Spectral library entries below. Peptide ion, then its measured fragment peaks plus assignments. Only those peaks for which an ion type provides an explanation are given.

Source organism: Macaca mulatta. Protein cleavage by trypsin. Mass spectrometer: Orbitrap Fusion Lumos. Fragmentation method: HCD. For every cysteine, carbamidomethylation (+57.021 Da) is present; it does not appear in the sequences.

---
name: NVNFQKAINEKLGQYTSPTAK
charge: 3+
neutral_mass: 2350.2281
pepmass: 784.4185
mz_array: [186.124,214.119,218.151,244.093,328.163,390.179,398.242,416.253,475.233,503.287,597.331,604.332,700.392,713.385,718.876,767.399,775.416,778.744,779.081,802.425,810.937,811.442,874.986,878.437,895.460,915.503,930.500,939.016,939.513,952.482,1012.546,1029.549,1061.057,1061.562,1065.565,1069.573,1158.599,1159.597,1193.655,1322.697,1436.744,1620.876]
intensity_array: [1.00,0.38,0.14,0.06,0.21,0.13,0.08,0.36,0.09,0.17,0.08,0.15,0.10,0.14,0.06,0.30,0.09,0.11,0.20,0.14,0.12,0.17,0.17,0.06,0.10,0.13,0.08,0.11,0.15,0.78,0.17,0.08,0.10,0.15,0.48,0.37,0.06,0.07,0.09,0.06,0.09,0.06]
assignment: ["a2","b2","y2","int(NE)","b3","int(NFQ)","y4-H2O","y4","b4","y5","y11^2+","y6","b12^2+","b6-H2O","y13^2+","y7","y14^2+","precursor-NH3^3+","precursor-NH3^3+ isotope","b7","y15^2+","y15^2+ isotope","y16^2+","y8-NH3","y8","b8","y17-NH3^2+","y17^2+","y17^2+ isotope","y9","y18^2+","b9","y19-NH3^2+","y19-NH3^2+ isotope","y10","y19^2+","b10","b10 isotope","y11","y12","y13","y15"]
Probability correct: 99%

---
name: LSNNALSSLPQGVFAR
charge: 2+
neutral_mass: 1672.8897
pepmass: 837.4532
mz_array: [173.128,175.120,201.124,229.093,299.174,300.131,316.126,387.163,393.225,412.181,429.209,472.254,482.240,483.222,500.249,549.316,596.305,613.331,682.352,757.401,774.428,887.512,974.543,1061.572,1174.659,1245.697,1359.745]
intensity_array: [0.03,0.05,0.05,0.09,0.03,0.09,0.05,0.11,0.15,0.04,0.06,0.06,0.05,0.13,0.22,0.06,0.06,0.04,0.04,0.04,1.00,0.17,0.37,0.88,0.55,0.16,0.06]
assignment: ["a2","y1","b2","int(NN)","int(NAL)","int(NNA)","int(SNN)","int(SNNA)","y3","b4-NH3","b4","a5","b5-H2O","b5-NH3","b5","y5","b6-NH3","b6","b7-H2O","y7-NH3","y7","y8","y9","y10","y11","y12","y13"]
Probability correct: 99%

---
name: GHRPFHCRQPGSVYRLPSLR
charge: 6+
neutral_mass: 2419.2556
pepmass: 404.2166
mz_array: [158.093,175.119,195.087,288.203,350.174,366.689,371.240,375.235,392.859,444.216,452.773,472.285,502.308,524.751,545.827,588.791]
intensity_array: [0.09,0.29,0.07,0.32,0.08,0.09,0.14,0.21,0.32,0.33,1.00,0.16,0.17,0.10,0.19,0.14]
assignment: ["y1-NH3","y1","b2","y2","b8^3+","b6^2+","y6^2+","y3","b9^3+","b11^3+","y7^2+","y4","y8^2+","b8^2+","y9^2+","b9^2+"]
Probability correct: 99%

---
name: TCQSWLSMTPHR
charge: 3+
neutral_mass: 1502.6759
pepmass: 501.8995
mz_array: [133.042,159.092,173.128,175.119,198.088,201.123,205.119,216.097,219.080,234.091,262.086,274.120,289.095,312.180,320.127,390.143,392.208,402.179,409.232,459.168,477.177,510.280,613.301,635.262,641.321,645.246,663.249,710.346,728.353,841.439,1027.518,1114.545]
intensity_array: [0.04,0.21,0.04,0.19,0.04,0.04,0.08,0.05,0.04,0.11,0.17,0.11,0.08,0.06,0.04,0.09,0.07,0.06,0.78,0.05,0.13,0.42,0.04,0.07,0.33,0.08,0.08,0.10,1.00,0.19,0.07,0.05]
assignment: ["immonium C(cam)","immonium W","int(LS-CO)","y1","int(QS-H2O)","int(LS)","y3^2+","int(QS)","int(SM)","a2","b2","int(SW)","int(CQ)","y2","int(SMT)","b3","y3-NH3","int(QSW)","y3","b4-H2O","b4","y4","y10-NH3^2+","a5","y5","b5-H2O","b5","y6-H2O","y6","y7","y8","y9"]
Probability correct: 99%